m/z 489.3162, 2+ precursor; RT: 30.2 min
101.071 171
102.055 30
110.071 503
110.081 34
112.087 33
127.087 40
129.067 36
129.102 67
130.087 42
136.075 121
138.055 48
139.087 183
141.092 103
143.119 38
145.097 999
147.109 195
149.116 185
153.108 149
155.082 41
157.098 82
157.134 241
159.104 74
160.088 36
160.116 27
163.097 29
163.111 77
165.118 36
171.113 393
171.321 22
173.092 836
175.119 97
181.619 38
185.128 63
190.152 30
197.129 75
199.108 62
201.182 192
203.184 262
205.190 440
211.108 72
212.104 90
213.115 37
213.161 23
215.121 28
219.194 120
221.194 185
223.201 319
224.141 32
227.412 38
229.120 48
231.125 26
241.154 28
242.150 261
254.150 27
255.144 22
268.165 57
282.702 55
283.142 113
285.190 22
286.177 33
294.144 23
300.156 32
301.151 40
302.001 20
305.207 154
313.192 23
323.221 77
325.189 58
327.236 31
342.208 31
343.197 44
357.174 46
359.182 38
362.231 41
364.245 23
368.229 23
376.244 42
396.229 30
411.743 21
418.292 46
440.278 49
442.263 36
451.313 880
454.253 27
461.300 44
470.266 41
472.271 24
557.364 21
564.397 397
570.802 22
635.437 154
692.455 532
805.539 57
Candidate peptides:
* TAIGALK(itraq8) - 95%
Modified residues: an iTRAQ 8-plex tag on K7
Theoretical neutral mass: 976.6224 Da
Matched intensity: 40%
Bond coverage: 5 of 6
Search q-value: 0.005
Observed mass: 976.618 Da
What each peak is: y1 451.313; y2 564.397; y3 635.437; y4 692.455; y5 805.539; b2 173.092; b3 286.177; b4 343.197; b2-H2O 155.082; b3-H2O 268.165; b4-H2O 325.189; b5-H2O 396.229; a2 145.097; int. AIG 242.150

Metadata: Sample origin: Capra hircus. Conditions of this sample: strain: Anhui white goat; material: ovary; itraq mix: prepubertal and pubertal ovaries. The enzyme used for digestion was trypsin. MS/MS acquired on Q Exactive HF.